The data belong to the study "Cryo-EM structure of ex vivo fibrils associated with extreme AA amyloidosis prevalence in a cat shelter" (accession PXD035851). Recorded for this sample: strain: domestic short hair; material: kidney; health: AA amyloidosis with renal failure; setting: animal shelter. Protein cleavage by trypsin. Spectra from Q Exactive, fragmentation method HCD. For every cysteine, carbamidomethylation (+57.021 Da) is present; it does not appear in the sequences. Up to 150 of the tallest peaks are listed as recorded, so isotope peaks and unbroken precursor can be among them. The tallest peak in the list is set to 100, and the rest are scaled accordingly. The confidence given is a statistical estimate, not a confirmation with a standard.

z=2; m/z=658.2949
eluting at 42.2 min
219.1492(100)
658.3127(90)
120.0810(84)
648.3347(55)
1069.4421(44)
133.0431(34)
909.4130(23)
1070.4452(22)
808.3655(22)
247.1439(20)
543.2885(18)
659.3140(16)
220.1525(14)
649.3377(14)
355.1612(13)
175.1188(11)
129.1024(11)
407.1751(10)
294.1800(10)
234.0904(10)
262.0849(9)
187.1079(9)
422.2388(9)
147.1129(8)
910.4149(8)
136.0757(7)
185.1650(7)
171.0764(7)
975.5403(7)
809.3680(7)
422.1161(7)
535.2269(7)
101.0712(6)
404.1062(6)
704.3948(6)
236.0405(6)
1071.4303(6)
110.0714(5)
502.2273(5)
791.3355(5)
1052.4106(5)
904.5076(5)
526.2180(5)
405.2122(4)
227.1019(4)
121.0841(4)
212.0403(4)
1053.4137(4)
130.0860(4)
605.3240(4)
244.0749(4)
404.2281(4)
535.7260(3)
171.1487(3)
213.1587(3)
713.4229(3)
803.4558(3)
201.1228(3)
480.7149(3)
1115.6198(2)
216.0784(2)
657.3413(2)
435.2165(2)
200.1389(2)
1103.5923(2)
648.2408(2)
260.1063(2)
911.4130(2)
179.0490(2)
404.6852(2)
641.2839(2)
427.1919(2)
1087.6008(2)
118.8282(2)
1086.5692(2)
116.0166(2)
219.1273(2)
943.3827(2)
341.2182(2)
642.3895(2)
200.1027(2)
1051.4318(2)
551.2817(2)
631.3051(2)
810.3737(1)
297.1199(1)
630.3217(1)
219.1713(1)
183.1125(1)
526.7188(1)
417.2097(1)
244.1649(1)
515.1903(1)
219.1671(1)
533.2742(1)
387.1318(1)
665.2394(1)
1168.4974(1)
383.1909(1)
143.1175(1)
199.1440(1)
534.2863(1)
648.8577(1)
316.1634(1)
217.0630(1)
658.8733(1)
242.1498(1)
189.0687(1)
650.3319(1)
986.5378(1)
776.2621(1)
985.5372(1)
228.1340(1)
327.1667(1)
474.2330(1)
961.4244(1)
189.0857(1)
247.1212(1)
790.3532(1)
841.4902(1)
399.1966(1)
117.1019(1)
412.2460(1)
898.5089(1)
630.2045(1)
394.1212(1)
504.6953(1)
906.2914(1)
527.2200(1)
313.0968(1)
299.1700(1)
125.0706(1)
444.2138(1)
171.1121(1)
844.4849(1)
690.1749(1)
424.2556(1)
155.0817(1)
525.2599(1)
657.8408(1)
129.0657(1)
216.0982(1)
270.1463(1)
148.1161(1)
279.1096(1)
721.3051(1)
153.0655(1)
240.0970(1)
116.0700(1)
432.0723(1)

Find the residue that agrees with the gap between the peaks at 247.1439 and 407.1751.
The spacing of 160.0312 matches cysteine (C) with carbamidomethylation, whose residue mass is 160.0306.

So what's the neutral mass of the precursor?
The m/z less the proton mass (1.00728), all multiplied by 2, is 1314.575 Da.

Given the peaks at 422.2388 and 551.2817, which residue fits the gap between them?
The observed gap, 129.0429, agrees with the residue mass of glutamate (E), 129.0426.

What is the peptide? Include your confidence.
FVCTCPEQFK, 0.99

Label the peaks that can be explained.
{"219.1492": "a2", "120.0810": "Imm-F", "648.3347": "y5", "1069.4421": "y8", "133.0431": "Imm-C(cam)", "909.4130": "y7", "1070.4452": "y8 isotope", "808.3655": "y6", "247.1439": "b2", "220.1525": "a2 isotope", "649.3377": "y5 isotope", "355.1612": "int(PEQ)", "129.1024": "y1-H2O", "407.1751": "b3", "294.1800": "y2", "234.0904": "int(CT-CO)", "262.0849": "int(CT)", "422.2388": "y3", "147.1129": "y1", "910.4149": "y7 isotope", "809.3680": "y6 isotope", "422.1161": "int(CTC)", "535.2269": "y8²⁺", "101.0712": "Imm-Q", "404.1062": "int(CTC-H2O)", "502.2273": "int(PEQF)", "791.3355": "y6-NH3", "1052.4106": "y8-NH3", "526.2180": "y8-H2O²⁺", "405.2122": "y3-NH3", "227.1019": "int(PE)", "121.0841": "Imm-F isotope", "1053.4137": "y8-NH3 isotope", "130.0860": "y1-NH3", "244.0749": "int(CT-H2O)", "404.2281": "y3-H2O", "535.7260": "y8²⁺ isotope", "260.1063": "int(VC)", "911.4130": "y7 2nd isotope", "404.6852": "y6²⁺", "1051.4318": "y8-H2O", "551.2817": "y4", "631.3051": "y5-NH3", "810.3737": "y6 2nd isotope", "630.3217": "y5-H2O", "526.7188": "y8-H2O²⁺ isotope", "515.1903": "int(CPEQ)", "533.2742": "y4-H2O", "387.1318": "int(CPE)", "790.3532": "y6-H2O", "527.2200": "y8-H2O²⁺ 2nd isotope", "148.1161": "y1 isotope"}
Further peaks fit a co-eluting peptide: VLQATVVAVGSGSK/2 at m/z 658.38, with b2 213.1587, b3 341.2182, y5 435.2165, y6 534.2863, y7 605.3240, y8 704.3948, y9 803.4558, y10 904.5076, y11 975.5403